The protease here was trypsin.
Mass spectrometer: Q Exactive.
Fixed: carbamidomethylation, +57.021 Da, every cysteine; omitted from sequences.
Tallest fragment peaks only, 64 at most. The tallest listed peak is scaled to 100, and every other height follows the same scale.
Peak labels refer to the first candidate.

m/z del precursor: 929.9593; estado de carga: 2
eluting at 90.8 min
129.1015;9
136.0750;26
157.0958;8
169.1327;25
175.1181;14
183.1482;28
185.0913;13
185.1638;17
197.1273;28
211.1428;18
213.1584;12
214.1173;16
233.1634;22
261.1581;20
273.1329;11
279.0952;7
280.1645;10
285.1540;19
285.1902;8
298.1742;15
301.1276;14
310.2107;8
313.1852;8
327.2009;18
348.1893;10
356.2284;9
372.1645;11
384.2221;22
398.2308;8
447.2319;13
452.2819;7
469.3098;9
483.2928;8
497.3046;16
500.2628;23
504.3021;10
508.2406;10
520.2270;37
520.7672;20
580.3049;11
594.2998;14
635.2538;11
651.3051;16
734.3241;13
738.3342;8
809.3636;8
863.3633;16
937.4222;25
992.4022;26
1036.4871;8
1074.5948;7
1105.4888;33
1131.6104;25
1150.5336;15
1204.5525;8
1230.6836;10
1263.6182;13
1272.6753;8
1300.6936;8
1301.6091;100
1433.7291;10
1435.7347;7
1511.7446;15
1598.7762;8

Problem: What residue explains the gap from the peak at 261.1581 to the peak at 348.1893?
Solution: It works out to 87.0312, which fits serine (S) (residue mass 87.0320).

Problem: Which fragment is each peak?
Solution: 175.1181 y(1); 233.1634 a(2); 261.1581 b(2); 280.1645 internal SPL-H2O; 298.1742 internal SPL; 310.2107 internal LPV; 348.1893 b(3); 520.2270 y(4); 635.2538 y(5); 651.3051 y(11) 2+; 734.3241 y(6); 863.3633 y(7); 992.4022 y(8); 1105.4888 y(9); 1204.5525 y(10); 1301.6091 y(11); 1511.7446 y(13); 1598.7762 y(14)

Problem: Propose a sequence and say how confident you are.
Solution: IFSPLPVIEEVDQGCR
Confidence: 90%

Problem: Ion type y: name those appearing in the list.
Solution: y1, y4, y5, y6, y7, y8, y9, y10, y11, y13 and y14.

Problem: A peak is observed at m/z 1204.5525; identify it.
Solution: The ion observed at m/z 1204.5525 is y(10). It represents the last 10 residues (VIEEVDQGCR), charge 1+.

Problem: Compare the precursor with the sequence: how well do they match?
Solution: theoretical_mz=929.9720; error=-13.7 ppm.

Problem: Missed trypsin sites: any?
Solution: Zero.